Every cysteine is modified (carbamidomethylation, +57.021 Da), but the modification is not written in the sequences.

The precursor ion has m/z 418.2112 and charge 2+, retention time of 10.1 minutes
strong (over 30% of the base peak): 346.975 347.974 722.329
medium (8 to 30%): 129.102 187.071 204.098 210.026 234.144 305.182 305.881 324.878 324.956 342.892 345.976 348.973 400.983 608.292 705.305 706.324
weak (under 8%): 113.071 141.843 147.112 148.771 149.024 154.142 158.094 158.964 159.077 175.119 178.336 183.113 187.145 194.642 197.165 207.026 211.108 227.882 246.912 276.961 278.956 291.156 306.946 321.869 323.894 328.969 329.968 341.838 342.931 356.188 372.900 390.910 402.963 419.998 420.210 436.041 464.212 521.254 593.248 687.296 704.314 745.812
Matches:
1) INSTDASK: 0.99
Chemical formula: C33H58N10O15 | Theoretical neutral mass: 834.4083 Da | Matched intensity: 24% | Cleavages seen: 7 of 7 | Protein: Uncharacterized protein (VC_A0405, Q9KMF5) | Residues: 55-62 | Neutral mass: 834.408 Da
Peaks accounted for:
  147.112 y1
  234.144 y2
  305.182 y3
  420.210 y4
  521.254 y5
  608.292 y6
  722.329 y7
  129.102 y1-H2O
  704.314 y7-H2O
  705.305 y7-NH3
  211.108 b2-NH3

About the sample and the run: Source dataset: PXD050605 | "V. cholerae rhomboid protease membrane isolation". Sample species: Vibrio cholerae O1 biovar El Tor str. N16961. Recorded for this sample: strain: N16961; material: membrane fraction; fraction: gel band 10. Protease used: trypsin. Analysis was carried out on Orbitrap Fusion Lumos.